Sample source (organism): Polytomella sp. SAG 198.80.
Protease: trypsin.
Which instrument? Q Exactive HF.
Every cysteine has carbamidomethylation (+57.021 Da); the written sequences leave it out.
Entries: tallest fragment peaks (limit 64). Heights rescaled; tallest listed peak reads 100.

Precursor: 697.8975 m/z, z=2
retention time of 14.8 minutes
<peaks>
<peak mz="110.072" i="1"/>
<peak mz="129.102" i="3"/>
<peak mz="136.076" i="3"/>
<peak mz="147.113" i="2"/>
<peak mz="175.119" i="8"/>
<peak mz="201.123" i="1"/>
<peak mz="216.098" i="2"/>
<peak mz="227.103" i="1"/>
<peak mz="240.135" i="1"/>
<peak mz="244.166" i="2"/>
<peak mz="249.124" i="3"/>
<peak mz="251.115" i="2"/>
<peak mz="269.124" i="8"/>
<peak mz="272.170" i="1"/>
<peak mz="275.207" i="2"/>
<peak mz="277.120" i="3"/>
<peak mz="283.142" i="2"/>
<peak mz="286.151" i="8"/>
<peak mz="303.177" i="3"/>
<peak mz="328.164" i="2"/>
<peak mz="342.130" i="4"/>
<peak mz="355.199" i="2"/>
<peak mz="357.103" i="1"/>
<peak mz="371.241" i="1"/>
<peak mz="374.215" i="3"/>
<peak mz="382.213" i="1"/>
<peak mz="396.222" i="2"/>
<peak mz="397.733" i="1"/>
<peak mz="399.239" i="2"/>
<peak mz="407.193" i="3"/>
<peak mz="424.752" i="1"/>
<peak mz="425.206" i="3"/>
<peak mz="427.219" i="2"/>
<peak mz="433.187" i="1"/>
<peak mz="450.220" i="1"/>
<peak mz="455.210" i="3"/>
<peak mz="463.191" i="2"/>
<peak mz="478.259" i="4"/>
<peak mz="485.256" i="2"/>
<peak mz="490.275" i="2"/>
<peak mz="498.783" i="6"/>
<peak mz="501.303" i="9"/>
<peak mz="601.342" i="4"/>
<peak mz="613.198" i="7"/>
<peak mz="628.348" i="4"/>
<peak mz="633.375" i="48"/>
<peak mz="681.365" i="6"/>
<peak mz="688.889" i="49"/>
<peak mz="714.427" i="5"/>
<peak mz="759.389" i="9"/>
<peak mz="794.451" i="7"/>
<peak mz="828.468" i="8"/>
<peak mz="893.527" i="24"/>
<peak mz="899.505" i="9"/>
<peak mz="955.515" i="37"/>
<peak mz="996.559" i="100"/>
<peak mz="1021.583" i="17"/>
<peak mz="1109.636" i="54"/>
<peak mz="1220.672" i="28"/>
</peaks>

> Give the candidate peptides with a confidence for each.
  ERLPANLVQAQR: secure

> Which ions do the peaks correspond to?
[(175.119, "y1"), (303.177, "y2"), (374.215, "y3"), (601.342, "y5"), (714.427, "y6"), (828.468, "y7"), (899.505, "y8"), (996.559, "y9"), (498.783, "y9++"), (1109.636, "y10"), (633.375, "y11++"), (286.151, "b2"), (399.239, "b3"), (681.365, "b6"), (794.451, "b7"), (397.733, "b7++"), (893.527, "b8"), (1021.583, "b9"), (1220.672, "b11"), (490.275, "y9-NH3++"), (269.124, "b2-NH3"), (382.213, "b3-NH3"), (371.241, "a3"), (688.889, "parent-H2O++"), (283.142, "int(PAN)"), (328.164, "int(QAQ)"), (396.222, "int(LPAN)")]

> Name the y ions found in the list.
y1, y2, y3, y5, y6, y7, y8, y9, y10 and y11.

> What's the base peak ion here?
The signal at m/z 996.559 corresponds to y9, namely the last 9 residues (PANLVQAQR), charge 1+.

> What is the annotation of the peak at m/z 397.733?
m/z 397.733: b7++, the first 7 residues (ERLPANL), charge 2+.

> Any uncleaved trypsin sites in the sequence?
1, located after R2.